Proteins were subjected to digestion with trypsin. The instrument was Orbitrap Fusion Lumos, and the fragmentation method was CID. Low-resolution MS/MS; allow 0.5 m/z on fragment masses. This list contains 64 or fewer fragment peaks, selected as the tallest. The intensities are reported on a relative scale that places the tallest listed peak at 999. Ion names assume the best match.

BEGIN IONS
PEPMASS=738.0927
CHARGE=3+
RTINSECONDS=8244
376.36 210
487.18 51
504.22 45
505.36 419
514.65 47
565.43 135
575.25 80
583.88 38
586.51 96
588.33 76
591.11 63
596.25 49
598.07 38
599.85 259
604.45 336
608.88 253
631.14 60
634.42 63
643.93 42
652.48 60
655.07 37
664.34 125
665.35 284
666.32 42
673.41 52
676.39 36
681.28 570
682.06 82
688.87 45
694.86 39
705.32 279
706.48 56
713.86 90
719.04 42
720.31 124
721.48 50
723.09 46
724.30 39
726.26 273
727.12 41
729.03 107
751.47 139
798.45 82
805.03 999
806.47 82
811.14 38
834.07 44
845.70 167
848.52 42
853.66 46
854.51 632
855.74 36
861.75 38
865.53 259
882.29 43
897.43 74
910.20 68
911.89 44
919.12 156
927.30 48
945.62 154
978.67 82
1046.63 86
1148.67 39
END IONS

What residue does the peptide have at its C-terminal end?
K (lysine).

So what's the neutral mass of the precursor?
2211.256 Da [(m/z − 1.00728) × 3].

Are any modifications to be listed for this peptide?
Yes, modified as follows: a TMT 6/10/11-plex tag on the N-terminus and a TMT 6/10/11-plex tag on K16.

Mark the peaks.
y1	376.36
y2	505.36
y3	604.45
y4	751.47
y5	865.53
y6	978.67
y8^2	583.88
y9^2	634.42
b4	588.33
b6	798.45
b7	945.62
b8	1046.63
b13^2	805.03
b14^2	854.51
b15^2	919.12
y3-H2O	586.51
y8-H2O	1148.67
b9-H2O^2	565.43
b10-H2O^2	608.88
b11-H2O^2	665.35
b14-H2O^2	845.70

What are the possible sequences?
- [+229.1629]-SLSAPIFTTSLNFVEK[+229.1629] [99%]

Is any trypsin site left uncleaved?
There are none.

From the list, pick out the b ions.
b4, b6, b7, b8, b13, b14 and b15.